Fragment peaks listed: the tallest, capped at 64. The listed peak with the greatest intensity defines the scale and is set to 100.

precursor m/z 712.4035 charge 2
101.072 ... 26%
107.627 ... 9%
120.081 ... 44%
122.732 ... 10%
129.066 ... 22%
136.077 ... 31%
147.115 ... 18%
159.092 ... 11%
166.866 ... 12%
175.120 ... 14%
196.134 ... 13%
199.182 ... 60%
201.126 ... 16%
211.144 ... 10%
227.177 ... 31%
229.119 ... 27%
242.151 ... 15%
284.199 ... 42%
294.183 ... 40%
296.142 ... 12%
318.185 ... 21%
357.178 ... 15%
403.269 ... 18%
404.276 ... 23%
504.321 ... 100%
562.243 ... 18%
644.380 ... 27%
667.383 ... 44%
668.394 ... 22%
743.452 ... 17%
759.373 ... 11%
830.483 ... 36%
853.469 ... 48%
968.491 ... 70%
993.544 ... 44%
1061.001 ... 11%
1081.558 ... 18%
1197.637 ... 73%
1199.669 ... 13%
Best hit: LIGFYSVGEIIGR
Est. probability: 99%
Modifications: none; Calculated mass: 1422.7871 Da; Backbone bonds with an ion: 7 of 12; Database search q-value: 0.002; Precursor neutral mass: 1422.792 Da; Residues the ladder does not order: G8-G12
Peak assignments: 120.081 is imm(F), 136.077 is imm(Y), 175.120 is y1, 199.182 is a2, 227.177 is b2, 284.199 is b3, 318.185 is internal-IGF, 644.380 is y6, 743.452 is y7, 830.483 is y8, 993.544 is y9, 1197.637 is y11

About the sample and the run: Material from Saccharomyces cerevisiae was analysed. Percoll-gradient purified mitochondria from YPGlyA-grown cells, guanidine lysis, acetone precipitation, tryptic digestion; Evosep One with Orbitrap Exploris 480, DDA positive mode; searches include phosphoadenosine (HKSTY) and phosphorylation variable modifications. Sample conditions: material: mitochondria; genotype: wild type; method: Orbitrap Exploris 480, DDA positive mode. Digest: trypsin. The data were collected using HCD fragmentation.